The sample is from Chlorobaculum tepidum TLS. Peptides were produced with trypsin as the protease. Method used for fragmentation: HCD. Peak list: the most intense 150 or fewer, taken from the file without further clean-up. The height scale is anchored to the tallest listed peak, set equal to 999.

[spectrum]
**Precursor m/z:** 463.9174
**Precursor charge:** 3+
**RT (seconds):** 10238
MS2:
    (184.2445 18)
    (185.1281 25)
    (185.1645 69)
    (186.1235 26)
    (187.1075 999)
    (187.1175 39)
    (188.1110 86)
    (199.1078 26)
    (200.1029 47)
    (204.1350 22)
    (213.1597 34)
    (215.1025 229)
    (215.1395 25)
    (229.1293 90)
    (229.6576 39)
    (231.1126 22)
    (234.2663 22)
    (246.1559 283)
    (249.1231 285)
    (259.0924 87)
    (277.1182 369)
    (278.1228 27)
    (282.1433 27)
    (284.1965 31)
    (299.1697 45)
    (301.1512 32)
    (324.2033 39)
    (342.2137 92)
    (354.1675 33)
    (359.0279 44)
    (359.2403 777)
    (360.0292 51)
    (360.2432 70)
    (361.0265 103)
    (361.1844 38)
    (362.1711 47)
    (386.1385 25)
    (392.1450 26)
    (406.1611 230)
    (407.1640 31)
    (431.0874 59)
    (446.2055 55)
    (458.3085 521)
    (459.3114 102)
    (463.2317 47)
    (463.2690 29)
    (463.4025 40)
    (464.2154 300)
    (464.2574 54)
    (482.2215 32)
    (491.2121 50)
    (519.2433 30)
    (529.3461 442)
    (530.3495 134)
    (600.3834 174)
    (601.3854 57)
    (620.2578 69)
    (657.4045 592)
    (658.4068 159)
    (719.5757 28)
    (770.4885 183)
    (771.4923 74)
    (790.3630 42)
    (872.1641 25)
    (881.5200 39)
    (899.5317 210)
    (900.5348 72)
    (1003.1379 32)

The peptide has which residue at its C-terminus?
Arginine, R.

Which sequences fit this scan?
DVFEELGAAVLAR
ID confidence: near certain

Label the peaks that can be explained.
246.1559 = y2; 359.2403 = y3; 458.3085 = y4; 229.6576 = y4^2; 529.3461 = y5; 600.3834 = y6; 657.4045 = y7; 770.4885 = y8; 899.5317 = y9; 215.1025 = b2; 362.1711 = b3; 491.2121 = b4; 620.2578 = b5; 790.3630 = b7; 229.1293 = y2-17; 342.2137 = y3-17; 881.5200 = y9-18; 187.1075 = a2; 185.1281 = internal-LA; 185.1645 = internal-VL-28; 200.1029 = internal-GAA; 213.1597 = internal-VL; 249.1231 = internal-FE-28; 259.0924 = internal-EE; 277.1182 = internal-FE; 284.1965 = internal-AVL; 299.1697 = internal-GAAV; 406.1611 = internal-FEE; 519.2433 = internal-FEEL; 188.1110 = a2 isotope; 278.1228 = internal-FE isotope; 360.2432 = y3 isotope; 407.1640 = internal-FEE isotope; 459.3114 = y4 isotope; 530.3495 = y5 isotope; 601.3854 = y6 isotope; 658.4068 = y7 isotope; 771.4923 = y8 isotope; 900.5348 = y9 isotope

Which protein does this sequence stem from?
Uncharacterized protein (CT2147, Q8KAK9), residues 344 to 356.

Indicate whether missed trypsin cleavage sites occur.
Missed cleavages: none.

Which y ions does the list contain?
y2, y3, y4, y5, y6, y7, y8 and y9.

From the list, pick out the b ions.
b2, b3, b4, b5 and b7.